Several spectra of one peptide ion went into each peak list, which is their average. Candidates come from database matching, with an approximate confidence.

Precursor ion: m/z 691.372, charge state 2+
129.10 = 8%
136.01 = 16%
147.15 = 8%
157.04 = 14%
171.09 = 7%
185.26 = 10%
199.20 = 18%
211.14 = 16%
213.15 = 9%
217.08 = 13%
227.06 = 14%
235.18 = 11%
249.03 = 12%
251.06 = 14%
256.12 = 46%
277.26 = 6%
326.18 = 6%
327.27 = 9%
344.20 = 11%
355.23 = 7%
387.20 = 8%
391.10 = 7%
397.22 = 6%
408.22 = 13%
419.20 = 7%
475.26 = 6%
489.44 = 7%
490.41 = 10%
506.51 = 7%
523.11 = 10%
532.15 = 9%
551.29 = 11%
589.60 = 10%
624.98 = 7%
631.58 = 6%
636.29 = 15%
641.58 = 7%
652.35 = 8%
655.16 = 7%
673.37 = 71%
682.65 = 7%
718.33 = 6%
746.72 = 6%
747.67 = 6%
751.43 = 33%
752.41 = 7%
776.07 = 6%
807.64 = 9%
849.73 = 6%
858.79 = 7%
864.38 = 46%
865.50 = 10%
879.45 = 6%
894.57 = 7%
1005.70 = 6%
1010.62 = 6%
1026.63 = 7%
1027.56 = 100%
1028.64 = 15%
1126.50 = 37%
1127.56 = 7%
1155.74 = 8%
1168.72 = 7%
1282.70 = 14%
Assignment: VGVVYLDLDNFK
Estimated probability: 99%
Alternative assignments: n/a
PTMs: none
Share of listed intensity explained: 50%
Bond coverage: 10 of 11
Taxon: Escherichia coli
Residues whose order the peaks leave open: N10-F11
Ion assignments: y1 = 147.15; y3 = 408.22; y4 = 523.11; y5 = 636.29; y6 = 751.43; y7 = 864.38; y8 = 1027.56; y9 = 1126.50; y11 = 1282.70; b2 = 157.04; b3 = 256.12; b4 = 355.23; y2-17 = 277.26; y3-17 = 391.10; a4 = 327.27; a7 = 718.33; imm Y = 136.01; y6 13C = 752.41; y7 13C = 865.50; y8 13C = 1028.64; y9 13C = 1127.56

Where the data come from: Source organism: Escherichia coli. Fragment ions were generated by HCD. Fragment m/z values are accurate only to about 0.5.